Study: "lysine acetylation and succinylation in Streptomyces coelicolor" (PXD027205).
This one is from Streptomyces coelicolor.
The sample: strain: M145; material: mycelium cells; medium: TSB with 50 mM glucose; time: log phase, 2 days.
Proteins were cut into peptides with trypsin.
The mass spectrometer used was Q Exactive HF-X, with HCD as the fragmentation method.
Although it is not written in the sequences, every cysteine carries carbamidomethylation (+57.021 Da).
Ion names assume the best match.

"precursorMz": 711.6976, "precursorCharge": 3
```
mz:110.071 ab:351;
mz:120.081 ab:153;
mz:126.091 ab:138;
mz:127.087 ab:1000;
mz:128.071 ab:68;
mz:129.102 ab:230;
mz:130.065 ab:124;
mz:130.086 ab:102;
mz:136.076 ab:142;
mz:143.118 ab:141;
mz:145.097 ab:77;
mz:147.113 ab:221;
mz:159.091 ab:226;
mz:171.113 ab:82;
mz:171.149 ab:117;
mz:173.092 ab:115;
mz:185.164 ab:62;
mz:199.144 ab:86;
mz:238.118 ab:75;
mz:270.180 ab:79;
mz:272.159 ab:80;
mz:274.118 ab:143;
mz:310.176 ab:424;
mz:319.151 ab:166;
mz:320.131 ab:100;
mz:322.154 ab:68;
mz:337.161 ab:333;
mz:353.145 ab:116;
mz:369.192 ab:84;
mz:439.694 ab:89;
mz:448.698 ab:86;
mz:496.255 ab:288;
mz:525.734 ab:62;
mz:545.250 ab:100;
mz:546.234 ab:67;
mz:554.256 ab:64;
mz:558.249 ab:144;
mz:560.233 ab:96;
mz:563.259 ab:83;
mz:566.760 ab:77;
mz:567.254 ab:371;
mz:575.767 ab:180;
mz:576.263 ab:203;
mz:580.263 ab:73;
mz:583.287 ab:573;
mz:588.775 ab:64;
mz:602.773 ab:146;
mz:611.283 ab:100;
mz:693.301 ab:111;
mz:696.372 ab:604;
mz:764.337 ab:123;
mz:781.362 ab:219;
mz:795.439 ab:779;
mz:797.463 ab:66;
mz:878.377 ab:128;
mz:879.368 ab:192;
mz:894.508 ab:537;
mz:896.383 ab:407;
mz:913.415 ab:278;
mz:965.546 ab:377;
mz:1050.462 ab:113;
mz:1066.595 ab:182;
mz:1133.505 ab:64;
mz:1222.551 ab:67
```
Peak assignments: 147.113: y1 +K; 310.176: y2 +Y; 496.255: y3 +W; 583.287: y4 +S; 696.372: y5 +L; 795.439: y6 +V; 894.508: y7 +V; 965.546: y8 +A; 1066.595: y9 +T; 337.161: b3 +QAH; 563.259: b5 +PE; 781.362: b7 +FA; 896.383: b8 +D; 448.698: b8++; 129.102: y1-H2O; 130.086: y1-NH3; 319.151: b3-H2O; 320.131: b3-NH3; 545.250: b5-H2O; 546.234: b5-NH3; 693.301: b6-NH3; 764.337: b7-NH3; 878.377: b8-H2O; 879.368: b8-NH3; 439.694: b8-H2O++; 1050.462: b9-NH3; 525.734: b9-NH3++; 575.767: b10-H2O++; 576.263: b10-NH3++; 1222.551: b11-NH3; 611.283: b11-H2O++; 143.118: internal AV-CO; 145.097: internal TA-CO; 171.113: internal AV; 171.149: internal VV-CO; 173.092: internal TA; 199.144: internal VV; 270.180: internal AVV; 272.159: internal TAV; 274.118: internal SW; 560.233: internal PEFAD; 110.071: H immonium; 120.081: F immonium; 136.076: Y immonium; 159.091: W immonium
Candidate: QAHPEFADK[Carbamyl]TAVVLSWYK 90%
Modifications: carbamylation on K9
Formula: C99H145N25O28
Precursor error: +0.9 ppm
Matched intensity: 75%
Cleavages seen: 13 of 17
From protein: Iron-siderophore binding lipoprotein (SCO0494, Q9RK12)
Protein positions: 217-234
Taxon: Streptomyces coelicolor